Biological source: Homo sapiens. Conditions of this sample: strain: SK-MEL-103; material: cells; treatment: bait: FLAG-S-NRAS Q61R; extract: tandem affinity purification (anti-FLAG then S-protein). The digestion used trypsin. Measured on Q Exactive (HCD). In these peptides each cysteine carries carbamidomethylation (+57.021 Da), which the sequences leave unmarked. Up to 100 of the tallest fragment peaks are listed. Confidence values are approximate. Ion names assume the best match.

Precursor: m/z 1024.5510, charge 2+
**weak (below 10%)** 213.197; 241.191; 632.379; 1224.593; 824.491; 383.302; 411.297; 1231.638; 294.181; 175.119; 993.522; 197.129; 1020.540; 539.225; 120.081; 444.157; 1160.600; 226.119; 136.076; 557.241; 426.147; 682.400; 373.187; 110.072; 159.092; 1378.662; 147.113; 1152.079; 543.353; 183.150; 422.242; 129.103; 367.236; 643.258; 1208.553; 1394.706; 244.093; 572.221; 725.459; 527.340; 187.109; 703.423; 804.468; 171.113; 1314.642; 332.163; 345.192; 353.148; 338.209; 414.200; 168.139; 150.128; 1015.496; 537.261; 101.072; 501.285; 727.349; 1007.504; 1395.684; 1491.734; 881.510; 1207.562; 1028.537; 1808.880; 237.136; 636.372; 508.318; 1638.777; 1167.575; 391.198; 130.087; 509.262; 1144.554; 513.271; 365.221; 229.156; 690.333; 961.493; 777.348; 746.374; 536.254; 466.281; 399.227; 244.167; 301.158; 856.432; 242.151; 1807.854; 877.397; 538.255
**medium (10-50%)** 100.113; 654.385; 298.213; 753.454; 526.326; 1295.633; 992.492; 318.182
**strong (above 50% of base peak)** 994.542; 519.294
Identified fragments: nothing assigned
Matches: no reliable match
Observed mass: 2047.087 Da